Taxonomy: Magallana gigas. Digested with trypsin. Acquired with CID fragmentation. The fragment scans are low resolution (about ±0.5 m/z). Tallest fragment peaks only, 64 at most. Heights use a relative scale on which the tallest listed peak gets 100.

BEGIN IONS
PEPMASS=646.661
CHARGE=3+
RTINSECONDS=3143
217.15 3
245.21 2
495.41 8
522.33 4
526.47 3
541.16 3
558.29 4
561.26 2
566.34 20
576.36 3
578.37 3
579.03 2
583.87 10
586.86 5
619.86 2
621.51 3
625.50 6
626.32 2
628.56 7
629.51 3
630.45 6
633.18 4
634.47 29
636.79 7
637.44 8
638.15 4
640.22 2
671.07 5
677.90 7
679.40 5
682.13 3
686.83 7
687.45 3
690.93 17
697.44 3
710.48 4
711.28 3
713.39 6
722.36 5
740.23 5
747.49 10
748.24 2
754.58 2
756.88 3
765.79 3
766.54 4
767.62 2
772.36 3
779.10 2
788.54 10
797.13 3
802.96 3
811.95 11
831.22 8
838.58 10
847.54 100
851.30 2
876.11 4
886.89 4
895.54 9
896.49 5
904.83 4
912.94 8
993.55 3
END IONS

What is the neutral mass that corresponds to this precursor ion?
The m/z less the proton mass (1.00728), all multiplied by 3, is 1936.961 Da.

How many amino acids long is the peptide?
Its length is 17 residues.

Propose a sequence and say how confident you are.
  LMAELLTDRESIASNM(+15.99)K: 0.99

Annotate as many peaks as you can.
| m/z | ion |
|---|---|
| 245.21 | b2 |
| 495.41 | y4 |
| 526.47 | y9^2 |
| 558.29 | b5 |
| 566.34 | y5 |
| 583.87 | y10^2 |
| 634.47 | y11^2 |
| 679.40 | y6 |
| 690.93 | y12^2 |
| 747.49 | y13^2 |
| 766.54 | y7 |
| 767.62 | y7 iso1 |
| 772.36 | b7 |
| 811.95 | y14^2 |
| 838.58 | y15-H2O^2 |
| 847.54 | y15^2 |
| 895.54 | y8 |
| 912.94 | y16^2 |

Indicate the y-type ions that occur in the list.
y4, y5, y6, y7, y8, y9, y10, y11, y12, y13, y14, y15 and y16.

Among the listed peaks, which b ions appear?
b2, b5 and b7.

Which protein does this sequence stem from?
Mechanosensory protein 2 (CGI_10014243, K1Q525), residues 133 to 149; the same sequence is also encoded elsewhere (other genes: 4).

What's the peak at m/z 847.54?
What appears at m/z 847.54 is y15^2, namely the last 15 residues (AELLTDRESIASNMK), charge 2+.